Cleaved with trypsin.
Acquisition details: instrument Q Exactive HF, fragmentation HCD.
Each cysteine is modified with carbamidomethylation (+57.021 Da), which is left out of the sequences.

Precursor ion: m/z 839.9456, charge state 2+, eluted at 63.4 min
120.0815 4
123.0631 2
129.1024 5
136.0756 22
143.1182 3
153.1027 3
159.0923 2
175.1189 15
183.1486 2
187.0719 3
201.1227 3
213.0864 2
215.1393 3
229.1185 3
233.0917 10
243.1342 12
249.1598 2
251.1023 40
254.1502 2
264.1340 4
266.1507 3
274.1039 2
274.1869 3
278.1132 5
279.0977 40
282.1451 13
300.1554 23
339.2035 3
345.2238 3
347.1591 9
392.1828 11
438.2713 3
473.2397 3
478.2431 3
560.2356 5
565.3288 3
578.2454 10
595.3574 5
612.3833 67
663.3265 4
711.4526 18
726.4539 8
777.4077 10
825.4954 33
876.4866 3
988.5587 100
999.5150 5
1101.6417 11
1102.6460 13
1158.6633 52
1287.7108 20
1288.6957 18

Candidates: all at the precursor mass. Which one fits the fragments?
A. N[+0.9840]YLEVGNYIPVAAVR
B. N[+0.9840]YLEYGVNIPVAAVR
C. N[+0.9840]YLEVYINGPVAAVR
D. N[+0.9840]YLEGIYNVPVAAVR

D; N[+0.9840]YLEGIYNVPVAAVR. Looking at matched b and y ions, we get 8 for A, 8 for B, 8 for C and 13 for D.

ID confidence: 98%
Peak labels:
988.5587 y9+
612.3833 y6+
1158.6633 y11+
279.0977 b2+
251.1023 a2+
825.4954 y8+
300.1554 internal LEG
136.0756 immonium Y
1287.7108 y12+
711.4526 y7+
175.1189 y1+
1102.6460 y10+ M+1
282.1451 internal LEG-H2O
243.1342 internal LE
1101.6417 y10+
392.1828 b3+
578.2454 b5+
560.2356 b5-H2O+
595.3574 y6-NH3+
278.1132 internal YN
215.1393 internal LE-CO
274.1869 y2+
438.2713 internal PVAAV
345.2238 y3+
187.0719 internal EG
339.2035 internal PVAA